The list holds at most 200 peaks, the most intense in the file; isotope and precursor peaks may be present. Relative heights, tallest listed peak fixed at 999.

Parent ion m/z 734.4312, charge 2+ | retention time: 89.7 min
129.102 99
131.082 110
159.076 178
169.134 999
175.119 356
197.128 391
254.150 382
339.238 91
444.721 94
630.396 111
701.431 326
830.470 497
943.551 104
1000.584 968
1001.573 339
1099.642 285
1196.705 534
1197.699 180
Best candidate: SALPVGLEATAIVAR
Confidence: 99%
Not ruled out: none in contention
Modifications: none; Chemical formula: C65H114N18O20; Monoisotopic mass: 1466.8457 Da; Explained intensity: 90%; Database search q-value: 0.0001
Annotation:
  131.082 a2
  159.076 b2
  169.134 int PV-CO
  175.119 y1
  197.128 int PV
  254.150 b3-H2O
  630.396 y6
  701.431 y7
  830.470 y8
  943.551 y9
  1000.584 y10
  1099.642 y11
  1196.705 y12
  1197.699 y12+i

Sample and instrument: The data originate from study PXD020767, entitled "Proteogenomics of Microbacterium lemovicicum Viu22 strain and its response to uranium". organism=Microbacterium sp. LEw-1055. The sample: strain: Viu22. Peptides were produced with trypsin as the protease. Acquisition was done on Q Exactive HF.